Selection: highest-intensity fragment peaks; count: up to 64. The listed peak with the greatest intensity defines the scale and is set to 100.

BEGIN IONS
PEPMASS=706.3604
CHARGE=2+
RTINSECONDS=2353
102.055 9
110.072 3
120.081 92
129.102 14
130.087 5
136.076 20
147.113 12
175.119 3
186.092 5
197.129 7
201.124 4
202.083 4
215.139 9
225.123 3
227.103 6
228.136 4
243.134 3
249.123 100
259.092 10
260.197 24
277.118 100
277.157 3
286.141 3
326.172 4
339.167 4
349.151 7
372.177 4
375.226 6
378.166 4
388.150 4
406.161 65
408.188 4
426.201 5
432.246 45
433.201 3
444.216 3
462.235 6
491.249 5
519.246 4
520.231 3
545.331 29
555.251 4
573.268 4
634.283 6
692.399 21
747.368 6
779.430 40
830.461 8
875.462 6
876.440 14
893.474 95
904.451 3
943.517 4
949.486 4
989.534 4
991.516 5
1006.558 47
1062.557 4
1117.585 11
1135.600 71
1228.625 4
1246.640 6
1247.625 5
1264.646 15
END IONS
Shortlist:
  FEEINSFIGDLK, probability 99%
Modified residues: none
Monoisotopic mass: 1410.7031 Da
Error: +2.2 ppm
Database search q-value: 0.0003
Protein match: Protein tyrosine phosphatase (Celly_0110, F0RFY5)
Protein positions: 3-14
Species: Cellulophaga lytica
Precursor neutral mass: 1410.706 Da
Termini: one end was not made by the enzyme
What each peak is: 277.118 [b(2)+]; 249.123 [a(2)+]; 893.474 [y(8)+]; 120.081 [imm. F]; 1135.600 [y(10)+]; 406.161 [b(3)+]; 1006.558 [y(9)+]; 432.246 [y(4)+]; 779.430 [y(7)+]; 545.331 [y(5)+]; 260.197 [y(2)+]; 692.399 [y(6)+]; 1264.646 [y(11)+]; 129.102 [y(1)-H2O+]; 876.440 [y(8)-NH3+]; 147.113 [y(1)+]; 1117.585 [y(10)-H2O+]; 259.092 [internal-EE]; 215.139 [internal-EI-CO]; 102.055 [imm. E]; 349.151 [internal-NSF]; 375.226 [y(3)+]; 1246.640 [y(11)-H2O+]; 462.235 [internal-INSF]; 875.462 [y(8)-H2O+]; 491.249 [a(4)+]; 1247.625 [y(11)-NH3+]; 130.087 [y(1)-NH3+]; 388.150 [b(3)-H2O+]; 519.246 [b(4)+]; 989.534 [y(9)-NH3+]; 202.083 [internal-NS]; 372.177 [internal-EEI]; 378.166 [a(3)+]; 228.136 [internal-IN]; 286.141 [internal-IGD]; 243.134 [internal-EI]; 225.123 [internal-EI-H2O]

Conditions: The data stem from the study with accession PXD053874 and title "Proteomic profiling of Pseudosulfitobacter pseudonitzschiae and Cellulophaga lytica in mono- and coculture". The study's record names Cellulophaga lytica and Pseudosulfitobacter pseudonitzschiae. Proteolytic enzyme: trypsin. The instrument was Orbitrap Exploris 480, and the fragmentation method was HCD.